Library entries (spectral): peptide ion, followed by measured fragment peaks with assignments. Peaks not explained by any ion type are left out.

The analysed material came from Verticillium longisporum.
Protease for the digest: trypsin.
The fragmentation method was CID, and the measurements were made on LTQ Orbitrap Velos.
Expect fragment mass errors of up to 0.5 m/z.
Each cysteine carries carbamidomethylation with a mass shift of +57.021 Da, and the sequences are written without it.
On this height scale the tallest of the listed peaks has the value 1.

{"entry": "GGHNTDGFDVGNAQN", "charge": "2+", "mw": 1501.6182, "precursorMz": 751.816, "ms2": [[243.28, 0.05, "y2-H2O"], [261.18, 0.05, "y2"], [486.20, 0.09, "y5-NH3"], [503.34, 0.19, "y5"], [582.24, 0.14, "b6"], [585.41, 0.06, "y6-NH3"], [602.33, 0.25, "y6"], [639.24, 0.05, "b7"], [685.78, 0.61, "b14++ or y13-H2O++"], [717.24, 0.25, "y7"], [742.73, 0.13, "prec-H2O++"], [768.40, 0.06, "b8-H2O"], [786.36, 0.37, "b8"], [901.38, 0.35, "b9"], [921.37, 0.10, "y9"], [982.35, 0.09, "b10-H2O"], [1000.48, 1.00, "b10"], [1001.49, 0.04, "b10 M+1"], [1057.36, 0.11, "b11"], [1171.61, 0.13, "b12"], [1225.60, 0.05, "b13-NH3"], [1242.50, 0.31, "b13"]]}
Chance of being right: 0.99